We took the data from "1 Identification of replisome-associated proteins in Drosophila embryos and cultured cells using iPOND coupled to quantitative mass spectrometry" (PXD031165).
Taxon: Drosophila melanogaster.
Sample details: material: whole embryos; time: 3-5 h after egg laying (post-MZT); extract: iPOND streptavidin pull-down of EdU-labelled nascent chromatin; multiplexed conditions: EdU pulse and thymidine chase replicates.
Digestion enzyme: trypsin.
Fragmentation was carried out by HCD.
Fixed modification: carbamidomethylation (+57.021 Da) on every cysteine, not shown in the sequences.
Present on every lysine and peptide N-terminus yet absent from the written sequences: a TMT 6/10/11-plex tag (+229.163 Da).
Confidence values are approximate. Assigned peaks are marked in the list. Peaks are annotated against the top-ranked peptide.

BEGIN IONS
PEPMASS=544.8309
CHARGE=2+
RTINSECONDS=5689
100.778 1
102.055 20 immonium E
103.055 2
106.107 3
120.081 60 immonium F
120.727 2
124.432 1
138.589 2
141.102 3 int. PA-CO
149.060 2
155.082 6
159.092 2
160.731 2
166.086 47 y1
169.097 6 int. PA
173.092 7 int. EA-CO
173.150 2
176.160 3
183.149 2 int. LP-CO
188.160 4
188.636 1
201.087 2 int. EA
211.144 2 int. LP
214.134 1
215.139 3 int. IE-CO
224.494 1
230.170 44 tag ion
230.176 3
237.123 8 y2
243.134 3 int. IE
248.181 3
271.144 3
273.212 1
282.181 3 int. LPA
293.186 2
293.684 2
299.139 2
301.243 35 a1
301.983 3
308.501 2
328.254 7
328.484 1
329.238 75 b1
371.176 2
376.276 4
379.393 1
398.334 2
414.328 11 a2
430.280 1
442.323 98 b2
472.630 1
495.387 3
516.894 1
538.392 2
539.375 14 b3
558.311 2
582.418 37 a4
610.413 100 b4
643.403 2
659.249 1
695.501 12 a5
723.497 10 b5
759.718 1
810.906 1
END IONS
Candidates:
* VLPAIEAF (prob. 99%)
PTMs: only the fixed ones | Calculated mass: 1087.6480 Da | Matched intensity: 87% | Source protein: LD10016p (Dmel\CG2004, Q9W3C3) | Residues: 105-112 | Organism: Drosophila melanogaster | Observed mass: 1087.647 Da | Peptide ends: one end was not made by the enzyme